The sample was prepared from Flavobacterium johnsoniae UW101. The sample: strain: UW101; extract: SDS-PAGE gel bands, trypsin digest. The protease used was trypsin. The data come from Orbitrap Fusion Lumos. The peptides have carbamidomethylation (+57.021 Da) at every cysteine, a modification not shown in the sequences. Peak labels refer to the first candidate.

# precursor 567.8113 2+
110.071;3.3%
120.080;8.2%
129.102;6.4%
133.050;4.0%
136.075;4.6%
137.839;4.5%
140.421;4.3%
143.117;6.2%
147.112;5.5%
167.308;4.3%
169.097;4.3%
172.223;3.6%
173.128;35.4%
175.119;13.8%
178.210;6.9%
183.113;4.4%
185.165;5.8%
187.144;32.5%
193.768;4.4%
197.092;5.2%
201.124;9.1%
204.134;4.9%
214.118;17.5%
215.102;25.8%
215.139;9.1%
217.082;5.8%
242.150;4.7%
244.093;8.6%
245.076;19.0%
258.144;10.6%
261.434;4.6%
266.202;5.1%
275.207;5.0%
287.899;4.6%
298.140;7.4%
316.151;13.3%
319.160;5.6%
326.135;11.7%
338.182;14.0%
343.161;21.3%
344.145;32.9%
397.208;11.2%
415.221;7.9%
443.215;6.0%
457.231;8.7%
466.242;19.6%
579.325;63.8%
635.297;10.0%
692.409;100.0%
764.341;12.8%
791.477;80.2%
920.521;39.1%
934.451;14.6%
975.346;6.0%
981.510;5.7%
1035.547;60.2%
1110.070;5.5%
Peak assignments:
175.119 y1
338.182 y2
466.242 y3
579.325 y4
692.409 y5
791.477 y6
920.521 y7
1035.547 y8
215.102 b2
344.145 b3
443.215 b4
197.092 b2-H2O
326.135 b3-H2O
316.151 a3
415.221 a4
217.082 N[Deamidated]E-CO internal
242.150 LQ internal
245.076 N[Deamidated]E internal
457.231 N[Deamidated]EVI internal
136.075 imm(Y)
Top candidate: VN[Deamidated]EVILQYR
ID confidence: very strong, 99%
PTMs: deamidation on N2
Monoisotopic mass: 1133.6081 Da
Precursor error: -0.0 ppm
Backbone bonds with an ion: 8 of 8
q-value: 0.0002
Species: Flavobacterium johnsoniae
Precursor neutral mass: 1133.608 Da